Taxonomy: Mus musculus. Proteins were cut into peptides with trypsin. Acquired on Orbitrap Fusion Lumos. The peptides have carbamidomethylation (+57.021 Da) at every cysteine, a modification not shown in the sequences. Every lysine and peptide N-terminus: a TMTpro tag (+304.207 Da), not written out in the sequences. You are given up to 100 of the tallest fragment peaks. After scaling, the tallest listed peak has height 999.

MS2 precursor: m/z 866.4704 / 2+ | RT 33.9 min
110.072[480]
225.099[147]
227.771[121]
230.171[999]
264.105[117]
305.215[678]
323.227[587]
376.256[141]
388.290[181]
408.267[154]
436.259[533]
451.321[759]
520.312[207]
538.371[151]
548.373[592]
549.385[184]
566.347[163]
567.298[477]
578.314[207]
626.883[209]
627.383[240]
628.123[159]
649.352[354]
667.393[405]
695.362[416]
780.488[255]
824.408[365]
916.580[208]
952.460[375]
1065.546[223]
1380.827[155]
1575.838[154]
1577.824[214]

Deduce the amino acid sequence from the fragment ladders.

Neutral mass 1730.926 Da (precursor m/z 866.4704, 2+).

y series, C-terminal end first, starting from the mass of water plus a proton (19.018):
y1 451.321: +432.303 = K(+304.21)
y2 566.347: +115.026 = D
y3 667.393: +101.046 = T
y4 780.488: +113.095 = L/I
From the last y ion up to MH+: 951.45 = a gap that this step does not resolve

The b series is read from the N-terminus and starts from a proton (1.007):
b1 436.259: +435.252 = M with the terminal +304.21
b2 567.298: +131.039 = M
b3 695.362: +128.064 = Q
b4 824.408: +129.046 = E
b5 952.460: +128.052 = Q
b6 1065.546: +113.086 = L/I
The last b ion falls 648.38 short of MH+ minus water, which corresponds to a gap that this step does not resolve

The peptide comes out as MMQEQITDK, calculated mass 1730.919 Da. Note that the steps do not separate L from I.

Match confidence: very high
Assigned peaks:
305.215	tag ion
408.267	a(1)
436.259	b(1)
451.321	y(1)
566.347	y(2)
567.298	b(2)
667.393	y(3)
695.362	b(3)
780.488	y(4)
824.408	b(4)
952.460	b(5)
1065.546	b(6)